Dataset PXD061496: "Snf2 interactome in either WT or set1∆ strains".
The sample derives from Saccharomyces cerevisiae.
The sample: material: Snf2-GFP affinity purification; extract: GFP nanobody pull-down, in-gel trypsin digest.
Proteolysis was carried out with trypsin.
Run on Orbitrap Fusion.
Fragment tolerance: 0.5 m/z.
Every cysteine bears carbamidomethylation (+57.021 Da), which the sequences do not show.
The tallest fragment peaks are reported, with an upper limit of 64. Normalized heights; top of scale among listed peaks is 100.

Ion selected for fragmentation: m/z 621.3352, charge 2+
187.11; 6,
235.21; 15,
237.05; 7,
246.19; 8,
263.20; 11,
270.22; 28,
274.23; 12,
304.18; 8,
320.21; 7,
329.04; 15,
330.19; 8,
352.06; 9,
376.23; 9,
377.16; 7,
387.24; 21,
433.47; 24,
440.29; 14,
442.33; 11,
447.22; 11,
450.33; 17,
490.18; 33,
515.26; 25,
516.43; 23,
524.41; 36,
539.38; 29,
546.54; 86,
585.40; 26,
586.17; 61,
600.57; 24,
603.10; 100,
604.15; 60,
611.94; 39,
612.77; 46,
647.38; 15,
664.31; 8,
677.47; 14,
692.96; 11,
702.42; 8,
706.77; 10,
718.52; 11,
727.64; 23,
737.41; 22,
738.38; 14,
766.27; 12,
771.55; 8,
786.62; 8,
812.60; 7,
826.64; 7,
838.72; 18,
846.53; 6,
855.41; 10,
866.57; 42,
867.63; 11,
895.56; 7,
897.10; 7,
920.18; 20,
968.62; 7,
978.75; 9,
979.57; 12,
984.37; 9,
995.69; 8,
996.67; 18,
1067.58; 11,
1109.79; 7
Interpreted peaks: 274.23 y(2) +VR, 387.24 y(3) +L, 524.41 y(4) +H, 737.41 y(6) +NV, 866.57 y(7) +E, 979.57 y(8) +I, 490.18 y(8)^2+, 263.20 b(2) +DF, 376.23 b(3) +I, 718.52 b(6) +ENV, 855.41 b(7) +H, 968.62 b(8) +L, 1067.58 b(9) +V, 1109.79 y(9)-NH3, 235.21 a(2), 612.77 precursor-H2O^2+, 867.63 y(7) isotope
Suggested sequence: DFIENVHLVR - confident, 99%
Monoisotopic mass: 1240.6564 Da
Precursor mass error: -0.5 ppm
Explained intensity: 26%
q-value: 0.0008